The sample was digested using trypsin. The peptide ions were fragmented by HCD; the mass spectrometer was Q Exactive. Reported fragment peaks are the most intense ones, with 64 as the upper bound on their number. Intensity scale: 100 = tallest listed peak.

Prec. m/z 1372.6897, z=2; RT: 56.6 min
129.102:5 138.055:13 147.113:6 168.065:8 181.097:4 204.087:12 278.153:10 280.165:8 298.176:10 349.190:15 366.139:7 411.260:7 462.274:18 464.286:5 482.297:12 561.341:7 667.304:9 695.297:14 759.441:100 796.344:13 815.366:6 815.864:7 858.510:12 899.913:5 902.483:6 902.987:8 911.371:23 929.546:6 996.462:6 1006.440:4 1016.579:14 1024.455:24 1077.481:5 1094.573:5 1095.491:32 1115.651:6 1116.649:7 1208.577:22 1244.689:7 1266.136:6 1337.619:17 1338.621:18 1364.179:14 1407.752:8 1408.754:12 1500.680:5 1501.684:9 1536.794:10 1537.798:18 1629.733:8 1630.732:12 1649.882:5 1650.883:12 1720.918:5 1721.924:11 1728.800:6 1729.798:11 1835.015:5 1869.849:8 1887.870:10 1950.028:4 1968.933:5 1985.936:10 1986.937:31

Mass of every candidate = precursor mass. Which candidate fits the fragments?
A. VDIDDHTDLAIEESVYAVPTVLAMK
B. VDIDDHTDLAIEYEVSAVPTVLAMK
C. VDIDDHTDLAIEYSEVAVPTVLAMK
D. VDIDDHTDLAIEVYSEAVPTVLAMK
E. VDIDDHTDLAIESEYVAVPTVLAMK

Candidate B.

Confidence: very strong
Peak assignments:
mz,ion
759.44,y7
1095.49,b10
1024.46,b9
911.37,b8
1208.58,b11
462.27,y4
1338.62,b12 isotope
1537.80,y14 isotope
1337.62,b12
349.19,y3
695.30,b6
1364.18,precursor-NH3++
1016.58,y10
796.34,b7
1408.75,y13 isotope
1630.73,b14 isotope
858.51,y8
482.30,PTVLA internal
1729.80,b15 isotope
1536.79,y14
278.15,y2
1985.94,b18
298.18,VPT internal
667.30,a6
1501.68,b13 isotope
1407.75,y13
280.17,VPT-H2O internal
1629.73,b14
561.34,y5
1116.65,y11 isotope
815.86,b14++ isotope
411.26,PTVL internal
1244.69,y12
1115.65,y11
147.11,y1
815.37,b14++
996.46,a9
1728.80,b15
929.55,y9
1500.68,b13
1649.88,y15
1077.48,b10-H2O
129.10,y1-H2O
1720.92,y16
1006.44,b9-H2O